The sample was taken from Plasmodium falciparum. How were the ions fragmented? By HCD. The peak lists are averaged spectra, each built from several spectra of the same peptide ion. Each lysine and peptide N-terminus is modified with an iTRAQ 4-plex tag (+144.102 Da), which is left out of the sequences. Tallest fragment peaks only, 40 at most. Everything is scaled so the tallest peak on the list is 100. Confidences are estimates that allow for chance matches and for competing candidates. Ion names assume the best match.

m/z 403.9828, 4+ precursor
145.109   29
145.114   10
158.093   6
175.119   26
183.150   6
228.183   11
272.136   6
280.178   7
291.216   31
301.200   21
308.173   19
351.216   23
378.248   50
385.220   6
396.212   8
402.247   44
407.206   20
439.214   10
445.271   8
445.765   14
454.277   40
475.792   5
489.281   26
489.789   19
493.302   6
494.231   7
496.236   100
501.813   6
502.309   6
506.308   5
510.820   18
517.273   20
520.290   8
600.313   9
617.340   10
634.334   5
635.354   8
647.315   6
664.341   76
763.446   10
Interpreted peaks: 145.109: cleaved tag; 280.178: a1+; 291.216: y1+; 308.173: b1+; 378.248: y2+; 402.247: internal KE; 439.214: b2+; 445.271: y5-H2O++; 445.765: y5-NH3++; 454.277: y5++; 489.281: y3-NH3+; 489.789: b6++; 496.236: b3+; 501.813: y6-H2O++; 502.309: y6-NH3++; 506.308: y3+; 510.820: y6++; 617.340: y4-H2O+; 635.354: y4+
ID: YMGPLKEQSK - 99%
Mods: only the fixed ones
Theoretical neutral mass: 1611.9020 Da
Explained intensity: 60%
Backbone bonds with an ion: 9 of 9
Order not shown by the fragments: none